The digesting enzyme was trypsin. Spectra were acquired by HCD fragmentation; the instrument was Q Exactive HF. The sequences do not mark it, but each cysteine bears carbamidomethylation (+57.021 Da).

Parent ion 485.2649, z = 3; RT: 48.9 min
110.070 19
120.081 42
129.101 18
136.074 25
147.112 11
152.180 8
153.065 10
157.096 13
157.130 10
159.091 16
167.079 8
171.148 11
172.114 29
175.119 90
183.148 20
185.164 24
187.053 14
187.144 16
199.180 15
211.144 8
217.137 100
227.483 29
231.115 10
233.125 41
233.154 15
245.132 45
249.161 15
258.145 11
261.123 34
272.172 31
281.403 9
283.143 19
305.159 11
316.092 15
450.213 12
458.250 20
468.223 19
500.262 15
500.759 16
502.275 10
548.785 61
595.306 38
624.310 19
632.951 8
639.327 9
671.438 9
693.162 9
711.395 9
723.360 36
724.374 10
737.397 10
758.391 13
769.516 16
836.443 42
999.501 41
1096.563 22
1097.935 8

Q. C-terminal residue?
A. Arginine [R].

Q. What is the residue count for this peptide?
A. The peptide is 11 residues long.

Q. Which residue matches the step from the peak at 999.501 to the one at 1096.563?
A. Observed 97.062, residue mass 97.053, matched to proline (P).

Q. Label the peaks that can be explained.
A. y1 +R at 175.119, y2 +P at 272.172, y3 +W at 458.250, y4 +H at 595.306, y5 +Q at 723.360, y6 +I at 836.443, y7 +Y at 999.501, y7++ at 500.262, y8 +P at 1096.563, y8++ at 548.785, b2 +ML at 245.132, a2 at 217.137, int(IP-CO) at 183.148, int(IP) at 211.144, int(PY-CO) at 233.125, int(PY) at 261.123, H immonium at 110.070, Y immonium at 136.074, W immonium at 159.091

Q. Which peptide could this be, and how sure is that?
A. MLIPYIQHWPR [confident]